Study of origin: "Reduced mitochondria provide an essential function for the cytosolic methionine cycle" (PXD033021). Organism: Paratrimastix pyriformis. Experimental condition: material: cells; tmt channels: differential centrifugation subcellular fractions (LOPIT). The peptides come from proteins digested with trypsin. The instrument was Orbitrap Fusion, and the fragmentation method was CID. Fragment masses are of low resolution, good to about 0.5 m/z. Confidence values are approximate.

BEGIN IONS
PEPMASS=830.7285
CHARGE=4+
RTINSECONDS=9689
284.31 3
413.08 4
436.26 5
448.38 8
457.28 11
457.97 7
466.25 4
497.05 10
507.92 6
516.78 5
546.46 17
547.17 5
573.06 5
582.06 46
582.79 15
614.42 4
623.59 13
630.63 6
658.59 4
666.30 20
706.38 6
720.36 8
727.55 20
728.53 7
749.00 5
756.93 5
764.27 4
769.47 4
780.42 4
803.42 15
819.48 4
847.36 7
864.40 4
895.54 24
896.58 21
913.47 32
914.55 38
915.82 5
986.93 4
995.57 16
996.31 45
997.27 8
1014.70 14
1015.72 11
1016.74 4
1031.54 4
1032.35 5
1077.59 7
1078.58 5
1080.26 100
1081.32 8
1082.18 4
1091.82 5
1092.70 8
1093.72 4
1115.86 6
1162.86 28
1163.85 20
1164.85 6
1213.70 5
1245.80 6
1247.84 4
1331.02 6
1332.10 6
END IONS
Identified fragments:
913.47	y8
457.28	y8 2+
1014.70	y9 +T
507.92	y9 2+
995.57	y19 2+
614.42	b4
727.55	b5 +L
497.05	b8 2+ +PAP
1091.82	b9 +V
546.46	b9 2+
1162.86	b10 +A
582.06	b10 2+
1331.02	b12 +PA
666.30	b12 2+
448.38	b7 2+ or y8-H2O 2+
895.54	b7 or y8-H2O
728.53	b5 iso1
1015.72	y9 iso1
1163.85	b10 iso1
1332.10	b12 iso1
Proposed peptide: (+229.16)-LTLGLPAPVAPAPVTPANPDAITPQATLN(+0.98)LR
P(correct): 50%
Could also be: (+229.16)-LTLGLPAPVAPAPVTPANPDAITPQ(+0.98)ATLNLR (35%)
The site of the modification is ambiguous.
From protein: Ribosome production factor 1 (PAPYR_6219, A0ABQ8UI52)
Taxon: Paratrimastix pyriformis